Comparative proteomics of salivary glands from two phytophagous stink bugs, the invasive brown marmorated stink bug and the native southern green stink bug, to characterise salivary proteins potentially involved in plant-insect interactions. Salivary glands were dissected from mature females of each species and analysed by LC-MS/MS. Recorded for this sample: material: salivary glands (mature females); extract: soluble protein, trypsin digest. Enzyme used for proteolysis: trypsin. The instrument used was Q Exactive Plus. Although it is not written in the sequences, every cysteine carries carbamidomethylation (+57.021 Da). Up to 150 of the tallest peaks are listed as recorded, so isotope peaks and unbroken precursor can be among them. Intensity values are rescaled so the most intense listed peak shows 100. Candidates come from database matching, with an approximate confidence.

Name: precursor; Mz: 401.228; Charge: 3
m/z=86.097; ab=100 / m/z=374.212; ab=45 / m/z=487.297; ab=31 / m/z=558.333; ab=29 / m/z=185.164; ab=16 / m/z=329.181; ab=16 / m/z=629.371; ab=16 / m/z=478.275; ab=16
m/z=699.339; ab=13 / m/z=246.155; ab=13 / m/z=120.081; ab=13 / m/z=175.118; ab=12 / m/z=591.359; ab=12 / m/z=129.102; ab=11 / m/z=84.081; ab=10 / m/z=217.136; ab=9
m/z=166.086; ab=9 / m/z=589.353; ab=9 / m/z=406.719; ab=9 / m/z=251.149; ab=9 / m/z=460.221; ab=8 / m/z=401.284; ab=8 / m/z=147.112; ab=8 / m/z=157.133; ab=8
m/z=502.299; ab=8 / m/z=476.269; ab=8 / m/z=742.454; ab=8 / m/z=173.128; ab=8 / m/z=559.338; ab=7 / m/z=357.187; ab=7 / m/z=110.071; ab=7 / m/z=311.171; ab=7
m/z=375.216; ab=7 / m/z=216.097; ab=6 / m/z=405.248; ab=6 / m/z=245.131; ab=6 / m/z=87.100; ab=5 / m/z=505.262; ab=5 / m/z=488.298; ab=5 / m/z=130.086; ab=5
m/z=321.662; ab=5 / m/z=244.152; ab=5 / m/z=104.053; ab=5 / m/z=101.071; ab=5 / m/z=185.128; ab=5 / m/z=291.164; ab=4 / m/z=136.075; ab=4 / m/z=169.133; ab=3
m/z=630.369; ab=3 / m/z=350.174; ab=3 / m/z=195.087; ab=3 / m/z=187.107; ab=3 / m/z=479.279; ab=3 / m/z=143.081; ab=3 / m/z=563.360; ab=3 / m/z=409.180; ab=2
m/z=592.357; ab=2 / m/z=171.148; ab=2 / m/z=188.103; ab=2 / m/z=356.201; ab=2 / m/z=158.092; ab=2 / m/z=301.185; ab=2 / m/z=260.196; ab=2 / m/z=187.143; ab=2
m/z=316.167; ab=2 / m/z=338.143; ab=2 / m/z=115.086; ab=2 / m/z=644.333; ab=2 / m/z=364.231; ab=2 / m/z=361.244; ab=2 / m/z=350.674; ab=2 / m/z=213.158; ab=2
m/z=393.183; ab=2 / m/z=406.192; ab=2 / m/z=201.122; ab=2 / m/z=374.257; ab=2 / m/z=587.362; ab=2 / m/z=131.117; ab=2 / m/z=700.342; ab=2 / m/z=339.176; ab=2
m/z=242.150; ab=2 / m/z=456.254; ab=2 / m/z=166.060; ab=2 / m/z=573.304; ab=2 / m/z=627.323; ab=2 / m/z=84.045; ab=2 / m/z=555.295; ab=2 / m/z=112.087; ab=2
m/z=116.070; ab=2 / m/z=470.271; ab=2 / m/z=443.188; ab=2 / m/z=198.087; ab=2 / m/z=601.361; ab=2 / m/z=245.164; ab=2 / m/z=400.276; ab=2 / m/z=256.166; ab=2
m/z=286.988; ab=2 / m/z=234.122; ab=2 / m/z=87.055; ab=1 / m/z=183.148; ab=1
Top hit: NTLMLAALQAR - 0.99
Modified residues: none; Calculated monoisotopic mass: 1200.6649 Da; Matched intensity: 59%; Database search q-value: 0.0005
Marked peaks: 84.045 -> imm. Q-NH3; 86.097 -> imm. L/I; 87.055 -> a1+; 87.100 -> imm. L/I isotope; 101.071 -> imm. Q; 104.053 -> imm. M; 112.087 -> imm. R-NH3; 115.086 -> internal-AA-CO; 143.081 -> internal-AA; 157.133 -> internal-LA-CO; 158.092 -> y1-NH3+; 175.118 -> y1+; 185.128 -> internal-LA; 188.103 -> a2+; 198.087 -> b2-H2O+; 216.097 -> b2+; 217.136 -> internal-LM-CO; 242.150 -> internal-LQ; 244.152 -> y4++; 245.131 -> internal-LM; 246.155 -> y2+; 256.166 -> internal-LAA; 301.185 -> a3+; 311.171 -> b3-H2O+; 316.167 -> internal-MLA; 329.181 -> b3+; 356.201 -> y3-H2O+; 357.187 -> y3-NH3+; 374.212 -> y3+; 375.216 -> y3+ isotope; 460.221 -> b4+; 470.271 -> y4-NH3+; 487.297 -> y4+; 488.298 -> y4+ isotope; 555.295 -> b5-H2O+; 558.333 -> y5+; 559.338 -> y5+ isotope; 573.304 -> b5+; 629.371 -> y6+; 630.369 -> y6+ isotope; 742.454 -> y7+